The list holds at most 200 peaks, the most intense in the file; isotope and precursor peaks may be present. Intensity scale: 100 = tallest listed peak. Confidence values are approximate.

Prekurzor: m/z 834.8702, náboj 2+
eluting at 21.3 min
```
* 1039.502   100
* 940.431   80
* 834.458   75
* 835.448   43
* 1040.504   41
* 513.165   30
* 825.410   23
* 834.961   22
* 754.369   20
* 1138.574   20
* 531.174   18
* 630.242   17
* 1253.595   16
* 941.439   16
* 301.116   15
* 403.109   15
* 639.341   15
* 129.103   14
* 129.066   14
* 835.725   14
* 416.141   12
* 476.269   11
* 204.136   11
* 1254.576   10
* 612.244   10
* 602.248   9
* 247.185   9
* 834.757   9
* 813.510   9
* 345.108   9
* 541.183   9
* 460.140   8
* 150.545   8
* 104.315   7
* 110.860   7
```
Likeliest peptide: AGGDDDVVDADYTEVK (prob. 99%)
Modifications: none
Calculated monoisotopic mass: 1667.7162 Da
Share of listed intensity explained: 67%
Cleavages seen: 10 of 15
From protein: Chaperone protein DnaK (dnaK, A0A4P6HJ80)
Residues: 622-637
Precursor neutral mass: 1667.726 Da
Order taken from the database: A1-G2, G3-D4, T13-K16
What each peak is: 1039.502 y(9) | 940.431 y(8) | 1040.504 y(9)+i | 513.165 b(6)-H2O | 825.410 y(7) | 754.369 y(6) | 1138.574 y(10) | 531.174 b(6) | 630.242 b(7) | 1253.595 y(11) | 941.439 y(8)+i | 301.116 b(4) | 403.109 internal GDDD | 639.341 y(5) | 129.103 y(1)-H2O | 129.066 b(2) | 416.141 b(5) | 476.269 y(4) | 602.248 a(7) | 345.108 internal GGDD

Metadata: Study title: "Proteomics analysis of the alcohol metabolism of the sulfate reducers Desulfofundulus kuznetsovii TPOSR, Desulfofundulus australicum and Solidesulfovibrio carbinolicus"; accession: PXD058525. The sample: material: cells; genotype: wild type; treatment: electron donor: ethanol; dose: 20 mM; medium: sulfate basal medium with cobalt and vitamin B12; time: mid-exponential phase. The digest was prepared with trypsin. Fragmentation by HCD; spectra measured on Orbitrap Exploris 480.